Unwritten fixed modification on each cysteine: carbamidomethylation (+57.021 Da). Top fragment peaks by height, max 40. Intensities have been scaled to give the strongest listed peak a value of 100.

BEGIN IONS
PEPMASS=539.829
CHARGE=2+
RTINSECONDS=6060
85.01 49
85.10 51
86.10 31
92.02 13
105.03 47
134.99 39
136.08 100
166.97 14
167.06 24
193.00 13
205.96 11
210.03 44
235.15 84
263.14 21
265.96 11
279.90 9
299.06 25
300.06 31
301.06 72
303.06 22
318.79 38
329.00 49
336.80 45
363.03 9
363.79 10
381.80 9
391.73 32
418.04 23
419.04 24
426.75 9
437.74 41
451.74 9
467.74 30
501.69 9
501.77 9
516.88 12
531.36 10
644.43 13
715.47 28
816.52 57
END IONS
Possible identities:
1. VYTAIGTILK, 90%
Share of listed intensity explained: 29%
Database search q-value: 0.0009
Neutral mass: 1077.643 Da
Identified fragments: 86.10 = Imm-L/I | 136.08 = Imm-Y | 235.15 = a(2) | 263.14 = b(2) | 531.36 = y(5) | 644.43 = y(6) | 715.47 = y(7) | 816.52 = y(8)

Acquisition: The study's record names Leishmania tarentolae and Trypanosoma cruzi strain CL Brener. The proteins were cleaved with trypsin. Measured on Q Exactive.